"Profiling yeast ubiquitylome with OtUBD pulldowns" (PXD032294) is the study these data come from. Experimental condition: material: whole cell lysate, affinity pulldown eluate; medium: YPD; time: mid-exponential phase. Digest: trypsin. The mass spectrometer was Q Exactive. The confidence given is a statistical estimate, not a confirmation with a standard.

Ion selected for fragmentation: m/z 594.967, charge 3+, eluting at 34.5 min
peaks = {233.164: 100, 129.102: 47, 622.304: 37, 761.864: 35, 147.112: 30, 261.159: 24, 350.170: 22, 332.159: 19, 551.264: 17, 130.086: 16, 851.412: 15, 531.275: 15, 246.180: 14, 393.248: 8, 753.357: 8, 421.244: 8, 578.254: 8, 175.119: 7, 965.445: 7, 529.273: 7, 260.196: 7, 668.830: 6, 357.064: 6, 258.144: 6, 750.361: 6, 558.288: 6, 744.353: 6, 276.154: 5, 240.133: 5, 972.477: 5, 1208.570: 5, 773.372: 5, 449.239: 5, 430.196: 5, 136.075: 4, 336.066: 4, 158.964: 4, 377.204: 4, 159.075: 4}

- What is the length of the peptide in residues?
  16 residues long.

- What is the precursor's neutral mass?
  1781.879 Da. Working: subtract the proton mass 1.00728 from the m/z, then multiply by 3.

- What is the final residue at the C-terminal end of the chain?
  K = lysine.

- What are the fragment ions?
  147.112	y1 +K
276.154	y2 +E
377.204	y3 +T
551.264	y5 +SS
622.304	y6 +A
750.361	y7 +Q
851.412	y8 +T
965.445	y9 +N
1208.570	y11 +DK
668.830	y12(2+) +K
761.864	y14(2+) +GE
261.159	b2 +FL
129.102	y1-H2O
130.086	y1-NH3
258.144	y2-H2O
753.357	y14-NH3(2+)
558.288	b5-NH3
233.164	a2
159.075	int AS

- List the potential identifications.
  #1 FLGEKDKNTQASSTEK	very high, 99%

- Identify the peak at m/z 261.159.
  Peak m/z 261.159 -> b2: the first 2 residues (FL), charge 1+.

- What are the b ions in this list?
  b2.

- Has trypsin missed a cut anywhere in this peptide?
  Yes; the enzyme missed 2, after K5 and K7.

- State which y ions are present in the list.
  y1, y2, y3, y5, y6, y7, y8, y9, y11, y12 and y14.